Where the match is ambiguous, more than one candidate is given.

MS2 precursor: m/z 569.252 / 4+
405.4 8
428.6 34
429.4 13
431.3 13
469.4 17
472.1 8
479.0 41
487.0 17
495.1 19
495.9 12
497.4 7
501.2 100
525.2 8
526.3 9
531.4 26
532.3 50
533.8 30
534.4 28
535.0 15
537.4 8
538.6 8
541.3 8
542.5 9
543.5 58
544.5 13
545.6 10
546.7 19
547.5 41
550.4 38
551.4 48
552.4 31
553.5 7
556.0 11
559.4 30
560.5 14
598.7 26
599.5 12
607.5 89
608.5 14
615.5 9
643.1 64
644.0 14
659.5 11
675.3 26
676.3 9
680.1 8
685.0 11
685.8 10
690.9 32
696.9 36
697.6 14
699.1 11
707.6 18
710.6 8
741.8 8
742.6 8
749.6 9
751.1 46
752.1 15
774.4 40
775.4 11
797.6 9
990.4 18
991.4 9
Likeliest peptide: GEDEDEVSEAQETPDHAIFR
Estimated probability: 99%
Elemental formula: C94H140N26O40; Calculated monoisotopic mass: 2272.9720 Da; Matched intensity: 45%; Bond coverage: 9 of 19; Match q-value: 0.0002; Measured neutral mass: 2272.979 Da
What each peak is:
431.3	b4 or b8++
472.1	y12+++
479.0	y8++
501.2	y13+++
531.4	b10++
543.5	y9++
607.5	y10++
643.1	y11++
675.3	b6
676.3	b6 M+1
696.9	y18+++
707.6	y12++
710.6	b13++
741.8	y13-H2O++
751.1	y13++
774.4	b7
775.4	b7 M+1
990.4	b9
991.4	b9 M+1

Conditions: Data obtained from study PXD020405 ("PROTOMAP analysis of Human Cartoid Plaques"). The analysed material came from Homo sapiens. Conditions of this sample: material: carotid atherosclerotic plaque tissue; clinical group: carotid atherosclerosis; method: SDS-PAGE in-gel tryptic digest, label-free LC-MS/MS; fraction: gel band 2. Proteins were proteolysed with trypsin. The data were collected using CID fragmentation. Expect fragment mass errors of up to 0.5 m/z.